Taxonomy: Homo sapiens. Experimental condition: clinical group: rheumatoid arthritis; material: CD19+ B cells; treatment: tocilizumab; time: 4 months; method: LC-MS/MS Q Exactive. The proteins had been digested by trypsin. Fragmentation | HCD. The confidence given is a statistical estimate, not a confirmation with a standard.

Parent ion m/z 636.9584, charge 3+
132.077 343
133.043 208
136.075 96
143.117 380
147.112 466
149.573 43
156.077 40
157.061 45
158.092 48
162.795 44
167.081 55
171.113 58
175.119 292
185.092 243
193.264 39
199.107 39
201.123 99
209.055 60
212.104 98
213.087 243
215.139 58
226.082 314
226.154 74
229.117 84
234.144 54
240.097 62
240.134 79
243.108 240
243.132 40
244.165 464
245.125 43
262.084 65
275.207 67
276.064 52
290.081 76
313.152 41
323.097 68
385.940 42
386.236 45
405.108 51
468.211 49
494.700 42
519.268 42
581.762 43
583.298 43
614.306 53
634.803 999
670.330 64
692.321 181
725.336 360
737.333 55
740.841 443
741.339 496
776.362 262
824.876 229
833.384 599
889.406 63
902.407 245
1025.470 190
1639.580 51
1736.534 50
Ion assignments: y1+ +R (175.119) | y5+ (670.330) | y8+ +PEE (1025.470) | y10++ +SR (634.803) | y11++ +D (692.321) | y12++ +P (740.841) | y13++ +A (776.362) | y14++ +N (833.384) | b2+ +NQ (243.108) | y1-NH3+ (158.092) | y2-NH3+ (245.125) | y14-NH3++ (824.876) | b2-NH3+ (226.082) | internal-PD-CO (185.092) | internal-PD (213.087) | y12++ isotope (741.339)
Ranking: {"NQNAPDSRPEENFFSR isolated at M+1": "strong"}
Theoretical neutral mass: 1906.8558 Da
Explained intensity: 51%
Species: Homo sapiens
Observed mass: 1907.853 Da (M+1 peak)
Residues whose order the peaks leave open: N1-Q2, S7-R8, P9-E11, N12-S15